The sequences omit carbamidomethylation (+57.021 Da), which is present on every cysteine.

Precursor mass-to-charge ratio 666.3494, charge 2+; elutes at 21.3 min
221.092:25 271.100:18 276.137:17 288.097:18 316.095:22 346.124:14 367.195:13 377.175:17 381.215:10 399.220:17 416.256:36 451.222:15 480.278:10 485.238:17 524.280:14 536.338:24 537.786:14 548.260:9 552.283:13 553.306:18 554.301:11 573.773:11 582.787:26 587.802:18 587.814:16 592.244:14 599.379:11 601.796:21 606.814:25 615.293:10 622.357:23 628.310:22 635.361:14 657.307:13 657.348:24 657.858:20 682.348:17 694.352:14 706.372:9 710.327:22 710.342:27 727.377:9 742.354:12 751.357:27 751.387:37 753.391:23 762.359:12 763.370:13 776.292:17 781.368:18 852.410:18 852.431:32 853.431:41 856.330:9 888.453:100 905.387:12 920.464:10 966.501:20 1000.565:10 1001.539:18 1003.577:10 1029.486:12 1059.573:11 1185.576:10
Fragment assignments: 367.195 is y3 +YGK | 480.278 is y4 +L | 622.357 is y6 +AA | 751.387 is y7 +E | 888.453 is y8 +H | 1001.539 is y9 +L | 710.342 is b7 | 781.368 is b8 +A | 852.431 is b9 +A | 1185.576 is b12 +LYG | 606.814 is y12-H2O++ | 763.370 is b8-H2O | 682.348 is a7 | 657.348 is parent-H2O++
Suggested sequence: TGTALHEAALYGK
Chance of being right: 0.99
Next best: nothing close
Elemental formula: C59H94N16O19 | Calculated mass: 1330.6881 Da | Intensity explained: 31% | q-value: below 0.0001 | Protein: Caskin-2 (CASKIN2, Q8WXE0) | Position in protein: 221-233 | Organism: Homo sapiens

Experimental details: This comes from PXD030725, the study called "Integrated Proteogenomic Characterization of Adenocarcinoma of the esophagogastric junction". The analysed material came from Homo sapiens. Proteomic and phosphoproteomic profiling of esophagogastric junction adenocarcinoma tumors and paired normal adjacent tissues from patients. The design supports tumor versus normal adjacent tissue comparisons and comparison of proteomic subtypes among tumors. The protease used was trypsin. Data acquired on autoflex.